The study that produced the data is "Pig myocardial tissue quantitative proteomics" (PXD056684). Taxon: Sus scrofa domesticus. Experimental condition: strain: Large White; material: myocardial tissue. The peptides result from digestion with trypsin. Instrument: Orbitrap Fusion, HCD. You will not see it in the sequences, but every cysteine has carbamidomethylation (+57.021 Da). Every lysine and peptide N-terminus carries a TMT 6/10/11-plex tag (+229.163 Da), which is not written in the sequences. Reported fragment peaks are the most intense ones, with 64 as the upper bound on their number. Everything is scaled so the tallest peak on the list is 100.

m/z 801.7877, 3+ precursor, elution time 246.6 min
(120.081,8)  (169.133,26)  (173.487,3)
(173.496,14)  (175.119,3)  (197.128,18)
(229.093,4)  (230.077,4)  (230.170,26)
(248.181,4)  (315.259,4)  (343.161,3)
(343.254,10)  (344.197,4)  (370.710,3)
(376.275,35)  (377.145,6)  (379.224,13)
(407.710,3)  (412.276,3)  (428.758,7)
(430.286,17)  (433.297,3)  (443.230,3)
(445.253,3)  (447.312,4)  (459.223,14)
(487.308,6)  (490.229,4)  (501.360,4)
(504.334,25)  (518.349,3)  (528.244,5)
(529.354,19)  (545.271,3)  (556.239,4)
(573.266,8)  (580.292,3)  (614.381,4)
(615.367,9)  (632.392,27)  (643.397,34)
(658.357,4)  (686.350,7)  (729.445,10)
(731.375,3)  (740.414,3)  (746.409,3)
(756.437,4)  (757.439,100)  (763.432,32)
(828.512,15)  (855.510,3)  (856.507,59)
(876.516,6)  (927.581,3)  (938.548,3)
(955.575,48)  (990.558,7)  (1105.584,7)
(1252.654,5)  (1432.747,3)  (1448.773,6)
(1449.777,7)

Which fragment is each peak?
376.28 → y(1)
504.33 → y(2)
632.39 → y(3)
763.43 → y(4)
876.52 → y(5)
990.56 → y(6)
1105.58 → y(7)
1252.65 → y(8)
1448.77 → y(10)
343.25 → b(1)
430.29 → b(2)
529.35 → b(3)
643.40 → b(4)
757.44 → b(5)
856.51 → b(6)
955.58 → b(7)
487.31 → y(2)-NH3
614.38 → y(3)-H2O
615.37 → y(3)-NH3
746.41 → y(4)-NH3
412.28 → b(2)-H2O
740.41 → b(5)-NH3
938.55 → b(7)-NH3
315.26 → a(1)
501.36 → a(3)
729.45 → a(5)
828.51 → a(6)
927.58 → a(7)
169.13 → int VP-CO
197.13 → int VP
229.09 → int NN
230.08 → int DN
343.16 → int DNL
344.20 → int PVF
377.15 → int FDN
459.22 → int PVFD
490.23 → int FDNL
573.27 → int PVFDN
686.35 → int PVFDNL
120.08 → immonium F
230.17 → whole tag
1449.78 → y(10) isotope

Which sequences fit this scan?
ISVNNVVPVFDNLMQQK (secure)